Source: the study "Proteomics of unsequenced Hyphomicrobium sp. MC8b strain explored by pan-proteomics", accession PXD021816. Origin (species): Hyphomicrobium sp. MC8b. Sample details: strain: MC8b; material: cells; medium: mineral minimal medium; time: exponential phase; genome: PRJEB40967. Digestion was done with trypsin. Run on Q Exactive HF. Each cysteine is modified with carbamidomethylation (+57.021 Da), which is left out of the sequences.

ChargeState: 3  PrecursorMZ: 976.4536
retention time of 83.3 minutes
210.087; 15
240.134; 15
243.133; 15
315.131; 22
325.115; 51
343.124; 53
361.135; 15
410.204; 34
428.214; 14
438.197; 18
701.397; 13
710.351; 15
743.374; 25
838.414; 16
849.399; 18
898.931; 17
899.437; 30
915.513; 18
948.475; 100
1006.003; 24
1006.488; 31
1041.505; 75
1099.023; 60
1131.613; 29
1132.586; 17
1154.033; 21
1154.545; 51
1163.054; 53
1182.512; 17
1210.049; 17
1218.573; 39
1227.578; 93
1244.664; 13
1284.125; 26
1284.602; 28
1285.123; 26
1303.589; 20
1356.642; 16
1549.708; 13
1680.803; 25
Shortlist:
  ESGSIEQDADVVM[+15.9949]FVFREEYYIER: 0.90
Share of listed intensity explained: 65% | Bonds covered: 10 of 23 | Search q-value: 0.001 | Measured neutral mass: 2926.339 Da | Order taken from the database: E1-S4, M13-E19, Y20-R24
Assigned peaks: 243.133 -> internal IE, 315.131 -> internal QDA, 343.124 -> b4-H2O, 361.135 -> b4, 743.374 -> y5, 849.399 -> y12++, 898.931 -> y13++, 899.437 -> y13++ 13C, 948.475 -> y14++, 1006.003 -> y15++, 1041.505 -> y16++, 1099.023 -> y17++, 1154.033 -> y18-H2O++, 1154.545 -> y18-NH3++, 1163.054 -> y18++, 1218.573 -> y19-H2O++, 1227.578 -> y19++, 1284.125 -> y20++, 1303.589 -> b22-H2O++, 1680.803 -> y12-NH3